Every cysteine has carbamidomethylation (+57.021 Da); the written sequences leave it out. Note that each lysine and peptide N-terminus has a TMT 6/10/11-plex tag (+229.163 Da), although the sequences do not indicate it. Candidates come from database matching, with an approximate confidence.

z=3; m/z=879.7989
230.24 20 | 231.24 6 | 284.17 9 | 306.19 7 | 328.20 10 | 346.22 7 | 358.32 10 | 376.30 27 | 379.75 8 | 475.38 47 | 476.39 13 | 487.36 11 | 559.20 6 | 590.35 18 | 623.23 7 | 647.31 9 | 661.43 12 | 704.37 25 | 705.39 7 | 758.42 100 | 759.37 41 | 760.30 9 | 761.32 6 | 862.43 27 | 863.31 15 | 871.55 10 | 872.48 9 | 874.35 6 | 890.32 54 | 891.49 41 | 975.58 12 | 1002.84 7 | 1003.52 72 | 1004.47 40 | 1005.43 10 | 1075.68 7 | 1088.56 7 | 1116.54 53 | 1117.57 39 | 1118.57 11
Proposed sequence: QECGWLLPTM[Oxidation]TGFLPADVK
Estimated confidence: 99%
Also possible: none
Mods: oxidation on M10
Molecular formula: C114[13C]8H191N25[15N]2O33S2
Calculated mass: 2636.3748 Da
Precursor error: +0.0 ppm
Intensity explained: 78%
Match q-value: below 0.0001
Protein match: Carboxylesterase 1F (Ces1f, Q91WU0)
Position in protein: 352-370
Species: Mus musculus
Peak identities:
m/z 358.32: b1 or y1-H2O
m/z 376.30: y1
m/z 379.75: y5 2+
m/z 475.38: y2
m/z 476.39: y2 iso1
m/z 487.36: b2
m/z 590.35: y3
m/z 647.31: b3
m/z 661.43: y4
m/z 704.37: b4
m/z 705.39: b4 iso1
m/z 758.42: y5
m/z 759.37: y5 iso1
m/z 862.43: a5
m/z 871.55: y6
m/z 890.32: b5
m/z 975.58: a6
m/z 1003.52: b6
m/z 1004.47: b6 iso1
m/z 1075.68: y8
m/z 1088.56: a7
m/z 1116.54: b7
m/z 1117.57: b7 iso1

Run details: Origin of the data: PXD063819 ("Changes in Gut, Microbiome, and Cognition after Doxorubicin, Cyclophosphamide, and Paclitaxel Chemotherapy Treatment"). Organism of origin: Mus musculus. Mice were treated with chemotherapy (doxorubicin, cyclophosphamide and paclitaxel) to relate intestinal inflammation, gut microbiome changes and cognitive changes. Proteins were quantified in one TMT multiplex combining treated and control samples, split into basic-pH super-fractions. Protease used: trypsin. The mass spectrometer used for acquisition was Orbitrap Eclipse. Fragments were measured at unit resolution, so match them within 0.5 m/z.